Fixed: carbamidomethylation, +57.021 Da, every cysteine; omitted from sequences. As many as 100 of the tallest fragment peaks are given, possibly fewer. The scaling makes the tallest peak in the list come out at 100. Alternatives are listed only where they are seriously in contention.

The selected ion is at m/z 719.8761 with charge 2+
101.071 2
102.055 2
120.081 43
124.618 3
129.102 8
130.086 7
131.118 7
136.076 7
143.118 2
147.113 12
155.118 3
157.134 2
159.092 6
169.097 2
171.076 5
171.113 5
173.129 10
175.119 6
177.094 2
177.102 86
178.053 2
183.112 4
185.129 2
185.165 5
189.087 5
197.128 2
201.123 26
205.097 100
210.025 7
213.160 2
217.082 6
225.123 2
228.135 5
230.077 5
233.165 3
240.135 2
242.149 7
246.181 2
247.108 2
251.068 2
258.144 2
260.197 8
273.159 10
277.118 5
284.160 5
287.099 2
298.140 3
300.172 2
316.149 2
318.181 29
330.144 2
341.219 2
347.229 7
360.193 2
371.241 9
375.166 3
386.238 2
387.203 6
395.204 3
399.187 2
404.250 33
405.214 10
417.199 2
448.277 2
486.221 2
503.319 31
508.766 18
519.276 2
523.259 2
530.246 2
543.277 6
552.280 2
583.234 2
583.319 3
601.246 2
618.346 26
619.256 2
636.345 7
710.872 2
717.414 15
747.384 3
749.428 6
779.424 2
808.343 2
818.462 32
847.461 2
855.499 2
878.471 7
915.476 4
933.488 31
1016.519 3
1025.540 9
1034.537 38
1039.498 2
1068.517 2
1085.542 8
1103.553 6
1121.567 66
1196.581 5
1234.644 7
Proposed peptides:
#1 GFLSTDTVDVGSLK (almost certain, 99%)
Modifications: none
Chemical formula: C63H103N15O23
Theoretical neutral mass: 1437.7351 Da
Intensity explained: 76%
Bonds covered: 12 of 13
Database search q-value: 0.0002
From protein: Peptidase A1 domain-containing protein (PLOB_00036041, A0ABN8P3T6)
Protein's organism: Porites lobata
Neutral mass: 1437.738 Da
Labelled peaks: 120.081 Imm-F; 129.102 y1-H2O; 130.086 y1-NH3; 147.113 y1; 171.076 internal ST-H2O; 173.129 internal LS-CO; 177.102 a2; 183.112 internal LS-H2O; 189.087 internal ST; 201.123 internal LS; 205.097 b2; 217.082 internal TD; 240.135 internal GSL-H2O; 258.144 internal GSL; 260.197 y2; 298.140 internal DTV-H2O; 300.172 b3-H2O; 316.149 internal DTV; 318.181 b3; 347.229 y3; 386.238 y4-H2O; 387.203 b4-H2O; 404.250 y4; 405.214 b4; 417.199 internal LSTD; 503.319 y5; 508.766 y10-H2O²⁺; 552.280 y11-H2O²⁺; 618.346 y6; 710.872 p-H2O²⁺; 717.414 y7; 818.462 y8; 915.476 y9-H2O; 933.488 y9; 1016.519 y10-H2O; 1034.537 y10; 1103.553 y11-H2O; 1121.567 y11; 1234.644 y12

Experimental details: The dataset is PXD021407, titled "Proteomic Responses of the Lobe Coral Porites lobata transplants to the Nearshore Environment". The sample analysed here came from Porites lobata. The sample: material: coral fragment; extract: host S9 post-mitochondrial protein fraction, tryptic digest. The proteins were cleaved with trypsin. Peptides were fragmented with HCD and the spectra were recorded on Q Exactive.